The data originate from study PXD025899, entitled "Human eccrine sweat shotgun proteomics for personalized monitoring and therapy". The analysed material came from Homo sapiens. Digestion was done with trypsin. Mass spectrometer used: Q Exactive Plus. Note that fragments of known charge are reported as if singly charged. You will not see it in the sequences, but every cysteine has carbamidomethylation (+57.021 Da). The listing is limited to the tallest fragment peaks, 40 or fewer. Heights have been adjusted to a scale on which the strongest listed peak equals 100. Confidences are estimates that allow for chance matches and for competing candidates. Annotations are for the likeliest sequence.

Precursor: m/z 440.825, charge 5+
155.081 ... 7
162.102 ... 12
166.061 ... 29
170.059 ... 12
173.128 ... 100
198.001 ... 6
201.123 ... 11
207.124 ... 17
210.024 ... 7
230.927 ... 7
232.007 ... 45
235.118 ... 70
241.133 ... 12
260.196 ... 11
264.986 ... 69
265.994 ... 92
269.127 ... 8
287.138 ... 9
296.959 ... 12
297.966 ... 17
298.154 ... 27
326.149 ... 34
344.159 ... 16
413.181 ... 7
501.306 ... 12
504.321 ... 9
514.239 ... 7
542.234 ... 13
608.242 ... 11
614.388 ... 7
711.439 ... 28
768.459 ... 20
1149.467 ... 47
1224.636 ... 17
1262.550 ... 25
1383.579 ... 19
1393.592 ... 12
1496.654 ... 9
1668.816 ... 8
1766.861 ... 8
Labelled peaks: 173.128 (a2+); 201.123 (b2+); 260.196 (y2+); 504.321 (y4+); 1224.636 (y11+); 1668.816 (y15+)
Possible peptides:
  SIPHPGYSHPGHSNDLMLIK: fairly high, 90%
Chemical formula: C98H150N28O28S
Explained intensity: 18%
Taxon: Homo sapiens
Order taken from the database: S1-I2, P3-P5, G6-H9, P10-L16, M17-L18, I19-K20